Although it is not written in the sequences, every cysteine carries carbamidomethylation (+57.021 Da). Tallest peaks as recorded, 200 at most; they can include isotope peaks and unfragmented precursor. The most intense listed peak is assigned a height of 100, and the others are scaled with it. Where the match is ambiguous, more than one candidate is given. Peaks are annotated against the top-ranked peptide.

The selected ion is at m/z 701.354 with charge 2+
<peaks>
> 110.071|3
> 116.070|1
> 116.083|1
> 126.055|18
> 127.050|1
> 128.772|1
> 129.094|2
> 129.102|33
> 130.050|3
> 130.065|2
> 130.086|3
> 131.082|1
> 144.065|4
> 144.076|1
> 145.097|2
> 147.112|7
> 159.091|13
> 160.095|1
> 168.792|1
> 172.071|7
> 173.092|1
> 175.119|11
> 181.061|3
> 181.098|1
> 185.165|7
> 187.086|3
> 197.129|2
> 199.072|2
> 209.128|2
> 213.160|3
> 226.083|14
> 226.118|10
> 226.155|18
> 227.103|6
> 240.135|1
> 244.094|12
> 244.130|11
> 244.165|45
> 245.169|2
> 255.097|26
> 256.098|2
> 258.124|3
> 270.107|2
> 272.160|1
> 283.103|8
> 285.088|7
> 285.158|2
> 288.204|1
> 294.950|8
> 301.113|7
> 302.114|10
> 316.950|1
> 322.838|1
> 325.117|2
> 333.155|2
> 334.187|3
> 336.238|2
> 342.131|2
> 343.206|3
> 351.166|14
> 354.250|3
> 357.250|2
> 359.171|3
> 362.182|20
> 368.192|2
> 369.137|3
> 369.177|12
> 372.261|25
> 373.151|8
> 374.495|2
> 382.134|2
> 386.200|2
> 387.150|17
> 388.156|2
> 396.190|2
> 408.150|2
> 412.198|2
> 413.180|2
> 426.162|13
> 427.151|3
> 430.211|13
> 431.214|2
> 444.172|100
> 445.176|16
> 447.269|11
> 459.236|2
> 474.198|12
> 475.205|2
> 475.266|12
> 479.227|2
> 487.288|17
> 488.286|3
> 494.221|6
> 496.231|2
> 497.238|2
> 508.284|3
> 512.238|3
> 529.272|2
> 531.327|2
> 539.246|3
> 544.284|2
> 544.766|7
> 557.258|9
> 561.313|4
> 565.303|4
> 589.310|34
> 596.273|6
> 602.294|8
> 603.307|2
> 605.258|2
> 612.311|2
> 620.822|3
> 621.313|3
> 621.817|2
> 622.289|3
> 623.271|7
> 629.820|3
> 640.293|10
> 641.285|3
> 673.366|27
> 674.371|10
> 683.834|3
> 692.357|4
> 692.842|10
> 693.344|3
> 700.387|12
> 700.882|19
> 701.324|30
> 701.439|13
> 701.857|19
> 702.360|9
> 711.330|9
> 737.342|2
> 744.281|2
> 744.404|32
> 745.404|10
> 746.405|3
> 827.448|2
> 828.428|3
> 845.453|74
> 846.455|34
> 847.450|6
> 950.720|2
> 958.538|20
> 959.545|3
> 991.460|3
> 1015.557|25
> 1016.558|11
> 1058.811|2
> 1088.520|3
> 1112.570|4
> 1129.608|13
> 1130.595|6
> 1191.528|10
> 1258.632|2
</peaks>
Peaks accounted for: [(147.112, "y1"), (244.165, "y2"), (372.261, "y3"), (487.288, "y4"), (673.366, "y5"), (744.404, "y6"), (845.453, "y7"), (958.538, "y8"), (1015.557, "y9"), (508.284, "y9²⁺"), (1129.608, "y10"), (565.303, "y10²⁺"), (1258.632, "y11"), (629.820, "y11²⁺"), (144.065, "b1"), (387.150, "b3"), (444.172, "b4"), (557.258, "b5"), (129.102, "y1-H2O"), (130.086, "y1-NH3"), (226.155, "y2-H2O"), (354.250, "y3-H2O"), (827.448, "y7-H2O"), (828.428, "y7-NH3"), (1112.570, "y10-NH3"), (620.822, "y11-H2O²⁺"), (621.313, "y11-NH3²⁺"), (255.097, "b2-H2O"), (369.137, "b3-H2O"), (426.162, "b4-H2O"), (427.151, "b4-NH3"), (539.246, "b5-H2O"), (640.293, "b6-H2O"), (711.330, "b7-H2O"), (116.070, "a1"), (692.842, "p-NH3²⁺"), (144.076, "NG-CO internal"), (145.097, "TA-CO internal"), (172.071, "NG internal"), (173.092, "TA internal"), (226.083, "EN-H2O internal"), (244.094, "EN internal"), (244.130, "DK internal"), (258.124, "AW internal"), (272.160, "GLT internal"), (283.103, "ENG-H2O internal"), (285.158, "NGL internal"), (301.113, "ENG internal"), (302.114, "WD internal"), (359.171, "TAW internal"), (373.151, "AWD internal"), (430.211, "WDK internal"), (474.198, "TAWD internal"), (159.091, "W immonium"), (160.095, "W immonium isotope"), (245.169, "y2 isotope"), (256.098, "b2-H2O isotope"), (388.156, "b3 isotope"), (431.214, "WDK internal isotope"), (445.176, "b4 isotope"), (475.205, "TAWD internal isotope"), (621.817, "y11-NH3²⁺ isotope"), (674.371, "y5 isotope"), (693.344, "p-NH3²⁺ isotope"), (745.404, "y6 isotope"), (746.405, "y6 2nd isotope"), (846.455, "y7 isotope"), (959.545, "y8 isotope"), (1016.558, "y9 isotope")]
What it could be:
- [Acetyl]-TENGLTAWDKPK (0.99)
Mods: acetylation on the N-terminus; Molecular formula: C62H96N16O21; Monoisotopic mass: 1400.6936 Da; Organism: Homo sapiens

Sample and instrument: Species sampled: Homo sapiens. Dissociation method: HCD.